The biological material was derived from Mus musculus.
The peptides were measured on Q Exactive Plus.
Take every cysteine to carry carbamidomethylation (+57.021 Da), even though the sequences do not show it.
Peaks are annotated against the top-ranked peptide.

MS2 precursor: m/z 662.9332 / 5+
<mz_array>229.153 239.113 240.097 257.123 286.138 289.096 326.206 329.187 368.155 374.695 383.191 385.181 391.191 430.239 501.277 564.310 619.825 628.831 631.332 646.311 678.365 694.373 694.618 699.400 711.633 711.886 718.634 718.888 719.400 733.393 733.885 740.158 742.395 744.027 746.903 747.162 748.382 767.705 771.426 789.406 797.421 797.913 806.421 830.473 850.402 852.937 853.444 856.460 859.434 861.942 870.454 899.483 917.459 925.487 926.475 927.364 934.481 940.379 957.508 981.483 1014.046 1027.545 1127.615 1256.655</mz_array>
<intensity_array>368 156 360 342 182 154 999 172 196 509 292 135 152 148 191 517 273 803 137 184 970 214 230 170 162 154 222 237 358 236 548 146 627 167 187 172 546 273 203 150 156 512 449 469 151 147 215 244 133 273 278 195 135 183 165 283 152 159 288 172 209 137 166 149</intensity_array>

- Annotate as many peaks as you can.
  y3 = 391.191 | y6 = 719.400 | y7 = 856.460 | y8 = 957.508 | y10 = 1127.615 | y10++ = 564.310 | y11 = 1256.655 | y11++ = 628.831 | y12++ = 678.365 | y13++ = 742.395 | y14++ = 806.421 | y15++ = 870.454 | y16++ = 934.481 | b7 = 771.426 | b8 = 899.483 | b9 = 1027.545 | b14++ = 850.402 | y4-H2O = 501.277 | y11-H2O++ = 619.825 | y13-H2O++ = 733.393 | y13-NH3++ = 733.885 | y14-H2O++ = 797.421 | y14-NH3++ = 797.913 | y15-NH3++ = 861.942 | b4-H2O = 383.191 | internal TH = 239.113 | internal QQ = 257.123 | internal VEG = 286.138 | internal QC = 289.096 | internal QQQ = 385.181

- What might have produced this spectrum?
  1. AEISKLEQQCQQQQQQVEGLTHSLKSER | confident, 99%

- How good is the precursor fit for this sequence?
  Referenced to the computed m/z of 662.9347, the error is -2.3 ppm.

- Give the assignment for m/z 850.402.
  Ion: b14++. m/z: 850.402. Corresponds to the first 14 residues (AEISKLEQQCQQQQ), charge 2+.

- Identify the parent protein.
  Nuclear mitotic apparatus protein 1 (Numa1, E9Q7G0), residues 1123 to 1150.